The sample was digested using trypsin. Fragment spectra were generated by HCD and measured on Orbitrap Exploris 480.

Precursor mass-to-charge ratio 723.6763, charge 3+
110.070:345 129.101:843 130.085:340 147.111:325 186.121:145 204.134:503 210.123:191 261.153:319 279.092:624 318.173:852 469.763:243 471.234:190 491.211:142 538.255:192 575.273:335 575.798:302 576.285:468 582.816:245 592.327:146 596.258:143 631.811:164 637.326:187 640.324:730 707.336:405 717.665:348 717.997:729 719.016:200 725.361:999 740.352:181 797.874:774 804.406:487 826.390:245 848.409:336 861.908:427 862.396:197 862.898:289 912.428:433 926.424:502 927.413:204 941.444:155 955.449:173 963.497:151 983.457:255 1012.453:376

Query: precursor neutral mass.
Subtract 1.00728 from the m/z and multiply the result by 3: 2168.007 Da.

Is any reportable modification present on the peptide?
No, nothing to report.

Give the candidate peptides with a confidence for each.
RLQQQQRPEDAEDGAEGGGK
How sure: 99%
Also possible: none close

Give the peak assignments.
* 147.111 = y1
* 204.134 = y2
* 261.153 = y3
* 318.173 = y4
* 575.273 = y7
* 469.763 = b7^2
* 582.816 = b9^2
* 640.324 = b10^2
* 740.352 = b12^2
* 797.874 = b13^2
* 826.390 = b14^2
* 861.908 = b15^2
* 926.424 = b16^2
* 983.457 = b18^2
* 129.101 = y1-18
* 130.085 = y1-17
* 186.121 = y2-18
* 637.326 = b5-17
* 631.811 = b10-17^2
* 717.665 = precursor-18^3
* 717.997 = precursor-17^3